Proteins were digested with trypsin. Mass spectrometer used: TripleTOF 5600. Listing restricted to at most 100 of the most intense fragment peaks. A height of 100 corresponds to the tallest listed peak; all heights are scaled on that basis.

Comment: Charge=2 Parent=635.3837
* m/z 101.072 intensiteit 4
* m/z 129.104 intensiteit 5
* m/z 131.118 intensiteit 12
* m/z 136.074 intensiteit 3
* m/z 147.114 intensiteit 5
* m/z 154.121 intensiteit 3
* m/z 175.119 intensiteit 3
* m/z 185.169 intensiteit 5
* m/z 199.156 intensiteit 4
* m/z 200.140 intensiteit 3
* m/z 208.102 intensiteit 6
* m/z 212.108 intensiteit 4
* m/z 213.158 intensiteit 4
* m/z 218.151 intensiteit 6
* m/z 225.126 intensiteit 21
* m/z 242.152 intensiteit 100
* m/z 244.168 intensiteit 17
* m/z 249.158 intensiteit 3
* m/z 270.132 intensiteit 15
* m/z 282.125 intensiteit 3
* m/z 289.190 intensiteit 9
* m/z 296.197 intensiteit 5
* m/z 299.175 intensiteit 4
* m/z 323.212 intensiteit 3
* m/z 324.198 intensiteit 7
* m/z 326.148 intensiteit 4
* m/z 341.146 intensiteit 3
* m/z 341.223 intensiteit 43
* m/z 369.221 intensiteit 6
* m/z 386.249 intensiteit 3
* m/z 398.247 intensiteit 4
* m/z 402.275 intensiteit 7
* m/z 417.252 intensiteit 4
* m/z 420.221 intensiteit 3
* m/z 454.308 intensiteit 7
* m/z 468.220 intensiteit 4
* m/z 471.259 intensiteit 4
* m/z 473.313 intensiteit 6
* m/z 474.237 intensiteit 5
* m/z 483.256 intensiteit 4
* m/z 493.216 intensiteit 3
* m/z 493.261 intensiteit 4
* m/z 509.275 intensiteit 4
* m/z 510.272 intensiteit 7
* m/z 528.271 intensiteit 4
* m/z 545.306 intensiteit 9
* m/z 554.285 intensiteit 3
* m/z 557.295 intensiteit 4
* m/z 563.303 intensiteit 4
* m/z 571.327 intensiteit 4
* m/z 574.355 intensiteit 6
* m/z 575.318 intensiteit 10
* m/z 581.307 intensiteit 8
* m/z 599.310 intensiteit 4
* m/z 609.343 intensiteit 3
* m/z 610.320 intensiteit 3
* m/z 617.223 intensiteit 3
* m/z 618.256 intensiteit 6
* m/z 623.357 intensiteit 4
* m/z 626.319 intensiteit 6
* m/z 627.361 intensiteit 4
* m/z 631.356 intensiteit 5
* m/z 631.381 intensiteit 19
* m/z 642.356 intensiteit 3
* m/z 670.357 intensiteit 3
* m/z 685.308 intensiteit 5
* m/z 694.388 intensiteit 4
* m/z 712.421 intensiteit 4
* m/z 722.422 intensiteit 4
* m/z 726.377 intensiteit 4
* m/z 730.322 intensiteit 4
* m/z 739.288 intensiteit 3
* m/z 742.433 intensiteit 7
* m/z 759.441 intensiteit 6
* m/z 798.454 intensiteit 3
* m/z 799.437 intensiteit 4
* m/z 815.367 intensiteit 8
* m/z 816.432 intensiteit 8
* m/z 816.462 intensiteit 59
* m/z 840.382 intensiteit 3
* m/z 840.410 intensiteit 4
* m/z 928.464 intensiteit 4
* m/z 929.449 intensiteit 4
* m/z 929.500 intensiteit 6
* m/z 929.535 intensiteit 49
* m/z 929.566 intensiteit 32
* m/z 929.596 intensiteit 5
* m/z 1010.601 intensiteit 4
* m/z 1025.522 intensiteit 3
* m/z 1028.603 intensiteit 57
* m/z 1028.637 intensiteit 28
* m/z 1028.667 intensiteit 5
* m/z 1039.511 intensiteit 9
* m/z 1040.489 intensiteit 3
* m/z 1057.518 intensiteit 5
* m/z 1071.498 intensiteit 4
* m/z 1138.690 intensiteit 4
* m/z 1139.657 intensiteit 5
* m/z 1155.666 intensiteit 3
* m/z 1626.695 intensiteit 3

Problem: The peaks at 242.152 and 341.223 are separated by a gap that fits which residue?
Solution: The peaks are 99.071 apart, matching valine (V) with residue mass 99.068.

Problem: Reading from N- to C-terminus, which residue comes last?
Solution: It is lysine (K).

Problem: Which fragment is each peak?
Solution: [(147.114, "y1"), (218.151, "y2"), (289.190, "y3"), (402.275, "y4"), (473.313, "y5"), (574.355, "y6"), (631.381, "y7"), (759.441, "y8"), (816.462, "y9"), (929.535, "y10"), (1028.603, "y11"), (242.152, "b2"), (341.223, "b3"), (454.308, "b4"), (129.104, "y1-H2O"), (200.140, "y2-H2O"), (798.454, "y9-H2O"), (799.437, "y9-NH3"), (1010.601, "y11-H2O"), (1139.657, "y12-NH3"), (225.126, "b2-NH3"), (323.212, "b3-H2O"), (324.198, "b3-NH3"), (299.175, "internal LGQ"), (101.072, "immonium Q")]

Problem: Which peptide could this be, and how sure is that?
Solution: LQVLGQGTALAAK
Assignment confidence: secure